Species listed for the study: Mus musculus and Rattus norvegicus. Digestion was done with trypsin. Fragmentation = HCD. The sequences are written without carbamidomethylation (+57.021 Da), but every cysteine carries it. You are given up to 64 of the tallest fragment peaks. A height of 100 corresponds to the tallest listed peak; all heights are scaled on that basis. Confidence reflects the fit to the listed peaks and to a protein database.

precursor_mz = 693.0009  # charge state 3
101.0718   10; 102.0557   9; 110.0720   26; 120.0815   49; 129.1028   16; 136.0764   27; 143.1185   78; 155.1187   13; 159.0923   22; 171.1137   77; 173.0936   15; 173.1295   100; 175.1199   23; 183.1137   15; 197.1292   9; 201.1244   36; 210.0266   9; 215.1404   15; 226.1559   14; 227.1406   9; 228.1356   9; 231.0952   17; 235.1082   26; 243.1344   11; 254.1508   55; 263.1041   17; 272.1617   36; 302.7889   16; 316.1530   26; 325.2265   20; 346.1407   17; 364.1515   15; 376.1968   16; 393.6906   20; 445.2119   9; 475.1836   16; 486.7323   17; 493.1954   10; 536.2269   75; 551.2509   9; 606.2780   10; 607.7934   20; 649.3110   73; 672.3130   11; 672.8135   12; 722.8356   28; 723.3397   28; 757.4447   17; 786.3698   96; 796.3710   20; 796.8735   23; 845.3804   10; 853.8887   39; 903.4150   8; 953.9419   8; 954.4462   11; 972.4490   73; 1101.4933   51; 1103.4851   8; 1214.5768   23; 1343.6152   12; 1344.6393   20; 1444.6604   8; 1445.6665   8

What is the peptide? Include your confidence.
VATVDFTELEWHICSNR
Posterior probability: 0.99

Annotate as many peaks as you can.
TV-28 internal 173.1295 | y6 786.3698 | a2 143.1185 | b2 171.1137 | y4 536.2269 | y5 649.3110 | y7 972.4490 | b3-18 254.1508 | y8 1101.4933 | immonium F 120.0815 | y13^2+ 853.8887 | TV internal 201.1244 | b3 272.1617 | y11^2+ M+1 723.3397 | y11^2+ 722.8356 | DF-28 internal 235.1082 | y5-18^2+ 316.1530 | immonium H 110.0720 | y12^2+ M+1 796.8735 | y9 1214.5768 | y1 175.1199 | immonium W 159.0923 | y6^2+ 393.6906 | y9^2+ 607.7934 | y12^2+ 796.3710 | DF internal 263.1041 | y7^2+ 486.7323 | DFT-18 internal 346.1407 | y3 376.1968 | AT internal 173.0936 | TV-18 internal 183.1137 | DFT internal 364.1515 | EL-28 internal 215.1404 | y10 1343.6152 | y10^2+ M+1 672.8135 | EL internal 243.1344 | y10^2+ 672.3130 | y7-18 954.4462 | y13-17^2+ 845.3804 | DFTE internal 493.1954 | immonium E 102.0557 | y8^2+ 551.2509 | y11 M+1 1445.6665 | y15^2+ 953.9419 | y11 1444.6604 | y14^2+ 903.4150

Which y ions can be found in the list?
y1, y3, y4, y5, y6, y7, y8, y9, y10, y11, y12, y13, y14 and y15.